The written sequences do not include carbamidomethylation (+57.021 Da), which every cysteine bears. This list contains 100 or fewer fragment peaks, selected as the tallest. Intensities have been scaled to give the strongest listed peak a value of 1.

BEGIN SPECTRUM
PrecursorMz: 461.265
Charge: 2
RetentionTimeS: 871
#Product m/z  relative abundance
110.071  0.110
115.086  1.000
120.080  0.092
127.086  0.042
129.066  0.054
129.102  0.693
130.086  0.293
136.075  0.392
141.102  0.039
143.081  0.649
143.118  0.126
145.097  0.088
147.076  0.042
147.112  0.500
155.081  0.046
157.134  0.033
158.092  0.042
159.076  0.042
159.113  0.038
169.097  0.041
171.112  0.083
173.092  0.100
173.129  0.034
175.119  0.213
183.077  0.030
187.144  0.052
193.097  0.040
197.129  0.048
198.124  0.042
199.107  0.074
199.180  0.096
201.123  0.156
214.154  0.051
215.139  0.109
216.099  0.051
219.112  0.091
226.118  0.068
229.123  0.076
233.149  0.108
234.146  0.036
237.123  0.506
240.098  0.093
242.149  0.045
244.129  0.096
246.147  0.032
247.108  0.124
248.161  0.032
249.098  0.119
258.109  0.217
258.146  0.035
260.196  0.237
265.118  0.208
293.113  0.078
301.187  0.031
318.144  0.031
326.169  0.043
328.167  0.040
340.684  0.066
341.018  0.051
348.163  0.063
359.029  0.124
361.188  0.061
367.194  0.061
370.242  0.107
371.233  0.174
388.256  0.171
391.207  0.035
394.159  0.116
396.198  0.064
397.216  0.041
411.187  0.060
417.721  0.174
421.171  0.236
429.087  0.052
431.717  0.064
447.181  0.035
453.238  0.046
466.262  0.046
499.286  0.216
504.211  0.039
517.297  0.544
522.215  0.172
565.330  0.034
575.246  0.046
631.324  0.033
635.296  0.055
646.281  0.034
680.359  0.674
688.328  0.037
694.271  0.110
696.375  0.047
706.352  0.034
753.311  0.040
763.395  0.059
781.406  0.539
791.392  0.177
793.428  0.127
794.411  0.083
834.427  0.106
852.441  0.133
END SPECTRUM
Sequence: KPMVVGYK (highly likely, 90%)
Modified residues: none; Formula: C43H72N10O10S; Monoisotopic mass: 920.5154 Da; Intensity explained: 17%; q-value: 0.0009; Precursor neutral mass: 920.515 Da; Order not shown by the fragments: G6-Y7
Peak identities: y1-H2O at 129.102, y1-NH3 at 130.086, immonium Y at 136.075, y1 at 147.112, y3 at 367.194, y7^2 at 397.216, y4 at 466.262, y5 at 565.330, y6 at 696.375, y7 at 793.428

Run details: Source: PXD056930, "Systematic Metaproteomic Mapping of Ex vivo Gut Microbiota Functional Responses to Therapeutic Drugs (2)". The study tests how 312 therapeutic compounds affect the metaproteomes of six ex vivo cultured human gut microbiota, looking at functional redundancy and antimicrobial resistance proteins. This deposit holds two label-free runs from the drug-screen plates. Recorded for this sample: organism: human gut metagenome; material: feces (ex vivo cultured gut microbiota). Proteins were proteolysed with trypsin. Instrument: Orbitrap Exploris 480, HCD.